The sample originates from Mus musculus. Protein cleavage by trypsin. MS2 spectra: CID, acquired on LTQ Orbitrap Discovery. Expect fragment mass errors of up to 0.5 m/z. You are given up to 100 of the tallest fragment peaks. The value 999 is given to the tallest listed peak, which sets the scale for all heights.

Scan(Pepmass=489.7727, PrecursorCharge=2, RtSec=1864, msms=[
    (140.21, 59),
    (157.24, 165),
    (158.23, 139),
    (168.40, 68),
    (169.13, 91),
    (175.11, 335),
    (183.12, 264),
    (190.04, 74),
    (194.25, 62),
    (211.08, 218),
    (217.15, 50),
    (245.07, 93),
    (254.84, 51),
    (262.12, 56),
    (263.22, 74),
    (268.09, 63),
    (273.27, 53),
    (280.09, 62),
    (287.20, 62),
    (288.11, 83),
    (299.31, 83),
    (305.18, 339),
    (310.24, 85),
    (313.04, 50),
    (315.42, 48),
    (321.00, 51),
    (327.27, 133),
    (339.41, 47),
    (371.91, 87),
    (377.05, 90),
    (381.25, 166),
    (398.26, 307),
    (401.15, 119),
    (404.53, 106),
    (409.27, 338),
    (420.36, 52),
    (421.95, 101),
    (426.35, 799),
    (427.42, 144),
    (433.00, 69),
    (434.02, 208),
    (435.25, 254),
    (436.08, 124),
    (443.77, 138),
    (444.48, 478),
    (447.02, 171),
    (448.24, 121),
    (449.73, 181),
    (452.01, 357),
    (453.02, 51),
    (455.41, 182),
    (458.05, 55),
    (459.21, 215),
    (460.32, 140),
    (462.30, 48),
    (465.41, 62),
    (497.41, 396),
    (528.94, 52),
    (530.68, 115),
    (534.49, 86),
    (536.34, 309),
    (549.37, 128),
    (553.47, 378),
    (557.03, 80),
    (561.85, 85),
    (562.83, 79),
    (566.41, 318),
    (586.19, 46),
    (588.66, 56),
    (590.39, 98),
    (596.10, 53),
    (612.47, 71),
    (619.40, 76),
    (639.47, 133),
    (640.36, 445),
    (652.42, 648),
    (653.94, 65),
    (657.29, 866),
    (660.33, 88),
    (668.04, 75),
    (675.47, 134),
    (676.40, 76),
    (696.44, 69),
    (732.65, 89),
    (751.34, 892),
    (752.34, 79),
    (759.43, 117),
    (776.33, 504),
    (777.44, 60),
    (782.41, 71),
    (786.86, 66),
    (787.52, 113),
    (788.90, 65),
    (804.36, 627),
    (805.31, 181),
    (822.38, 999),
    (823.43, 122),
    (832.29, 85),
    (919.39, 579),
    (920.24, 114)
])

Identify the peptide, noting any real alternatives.
RAVVAC[Carbamidomethyl]FR
Probability: 0.99
Also possible: none close

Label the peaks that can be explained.
y7	822.38
y6	751.34
b6	657.29
b4	426.35
y5	652.42
b7	804.36
b5	497.41
y4	553.47
y1	175.11
b2-NH3	211.08
b7 iso1	805.31
b4 iso1	427.42
b3	327.27
b6-H2O	639.47
y7 iso1	823.43
b3-NH3	310.24
a3	299.31
y6 iso1	752.34

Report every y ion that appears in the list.
y1, y4, y5, y6 and y7.

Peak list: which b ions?
b3, b4, b5, b6 and b7.

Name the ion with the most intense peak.
Ion: y7. m/z: 822.38. Corresponds to the last 7 residues (AVVACFR), charge 1+.